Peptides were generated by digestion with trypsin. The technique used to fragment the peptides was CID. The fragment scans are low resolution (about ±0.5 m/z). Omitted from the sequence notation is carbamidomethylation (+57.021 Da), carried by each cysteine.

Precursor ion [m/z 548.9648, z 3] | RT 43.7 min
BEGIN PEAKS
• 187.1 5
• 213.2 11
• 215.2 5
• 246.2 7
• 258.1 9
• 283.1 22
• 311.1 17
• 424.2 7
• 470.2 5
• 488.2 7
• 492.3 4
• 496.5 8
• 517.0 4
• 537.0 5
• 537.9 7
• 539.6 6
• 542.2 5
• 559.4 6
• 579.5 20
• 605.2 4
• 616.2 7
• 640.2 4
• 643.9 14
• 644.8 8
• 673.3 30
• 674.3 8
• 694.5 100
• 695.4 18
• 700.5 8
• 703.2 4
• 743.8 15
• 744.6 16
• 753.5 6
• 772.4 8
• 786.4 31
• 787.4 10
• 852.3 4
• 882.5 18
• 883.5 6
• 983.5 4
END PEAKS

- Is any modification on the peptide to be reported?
  Nope.

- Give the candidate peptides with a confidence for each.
  TGVTEPTSDILREVK [very strong]

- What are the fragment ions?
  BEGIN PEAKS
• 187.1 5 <?>
• 213.2 11 <?>
• 215.2 5 <?>
• 246.2 7 <y(2)>
• 258.1 9 <b(3)>
• 283.1 22 <?>
• 311.1 17 <?>
• 424.2 7 <?>
• 470.2 5 <b(5)-H2O>
• 488.2 7 <b(5)>
• 492.3 4 <b(10)-H2O++>
• 496.5 8 <y(13)+++>
• 517.0 4 <?>
• 537.0 5 <?>
• 537.9 7 <?>
• 539.6 6 <?>
• 542.2 5 <?>
• 559.4 6 <?>
• 579.5 20 <y(10)++>
• 605.2 4 <?>
• 616.2 7 <?>
• 640.2 4 <?>
• 643.9 14 <y(11)++>
• 644.8 8 <?>
• 673.3 30 <?>
• 674.3 8 <?>
• 694.5 100 <y(12)++>
• 695.4 18 <?>
• 700.5 8 <b(13)++>
• 703.2 4 <?>
• 743.8 15 <y(13)++>
• 744.6 16 <?>
• 753.5 6 <?>
• 772.4 8 <y(14)++>
• 786.4 31 <?>
• 787.4 10 <?>
• 852.3 4 <?>
• 882.5 18 <?>
• 883.5 6 <?>
• 983.5 4 <b(10)-H2O>
END PEAKS

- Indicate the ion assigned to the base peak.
  Peak m/z 694.5 -> y(12)++: the last 12 residues (TEPTSDILREVK), charge 2+.

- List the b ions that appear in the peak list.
  b3, b5 and b13.